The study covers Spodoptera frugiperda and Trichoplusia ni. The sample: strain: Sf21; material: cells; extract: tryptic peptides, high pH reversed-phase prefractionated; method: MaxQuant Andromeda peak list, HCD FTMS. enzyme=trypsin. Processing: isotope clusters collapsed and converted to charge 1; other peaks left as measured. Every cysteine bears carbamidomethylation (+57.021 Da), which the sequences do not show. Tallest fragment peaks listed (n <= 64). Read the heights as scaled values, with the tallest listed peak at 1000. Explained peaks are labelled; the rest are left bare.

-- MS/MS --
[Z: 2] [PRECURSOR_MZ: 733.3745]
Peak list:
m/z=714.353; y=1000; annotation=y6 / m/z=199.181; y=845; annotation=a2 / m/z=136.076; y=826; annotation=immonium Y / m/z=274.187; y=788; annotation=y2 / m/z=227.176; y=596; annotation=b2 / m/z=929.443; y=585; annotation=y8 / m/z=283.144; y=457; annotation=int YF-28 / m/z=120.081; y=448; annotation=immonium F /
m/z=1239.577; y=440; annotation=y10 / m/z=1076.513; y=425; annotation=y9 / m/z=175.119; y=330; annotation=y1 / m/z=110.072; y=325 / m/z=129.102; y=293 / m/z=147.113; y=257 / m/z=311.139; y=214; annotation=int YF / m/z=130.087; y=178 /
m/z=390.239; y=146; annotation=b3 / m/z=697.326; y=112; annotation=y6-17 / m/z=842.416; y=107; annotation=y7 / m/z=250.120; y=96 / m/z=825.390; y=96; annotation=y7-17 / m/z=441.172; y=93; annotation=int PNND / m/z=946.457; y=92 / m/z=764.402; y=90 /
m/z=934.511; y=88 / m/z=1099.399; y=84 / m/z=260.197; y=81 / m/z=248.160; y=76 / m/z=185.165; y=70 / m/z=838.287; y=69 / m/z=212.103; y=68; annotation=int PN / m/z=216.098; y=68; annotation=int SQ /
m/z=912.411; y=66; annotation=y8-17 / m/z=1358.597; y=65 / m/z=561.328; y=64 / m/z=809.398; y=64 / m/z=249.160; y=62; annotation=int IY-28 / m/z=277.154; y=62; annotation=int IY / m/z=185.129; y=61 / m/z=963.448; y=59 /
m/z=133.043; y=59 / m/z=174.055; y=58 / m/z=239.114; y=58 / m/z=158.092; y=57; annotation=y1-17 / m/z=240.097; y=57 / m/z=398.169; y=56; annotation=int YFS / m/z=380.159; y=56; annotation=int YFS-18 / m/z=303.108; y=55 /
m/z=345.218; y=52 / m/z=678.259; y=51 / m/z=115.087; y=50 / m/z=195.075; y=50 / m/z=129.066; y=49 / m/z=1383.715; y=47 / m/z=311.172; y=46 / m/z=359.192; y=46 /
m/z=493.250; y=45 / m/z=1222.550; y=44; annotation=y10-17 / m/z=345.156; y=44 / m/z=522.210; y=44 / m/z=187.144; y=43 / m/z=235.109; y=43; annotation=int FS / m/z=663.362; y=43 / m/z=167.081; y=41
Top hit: LIYFSQPNNDVR 99%
PTMs: none
Precursor error: -1.1 ppm
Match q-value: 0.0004
Source protein: Inositol polyphosphate 5-phosphatase K isoform X1 (LOC118269157, A0A9R0EKN6)
Residues: 484-495
Neutral mass: 1464.734 Da
Stretches of unproven order: P7-D10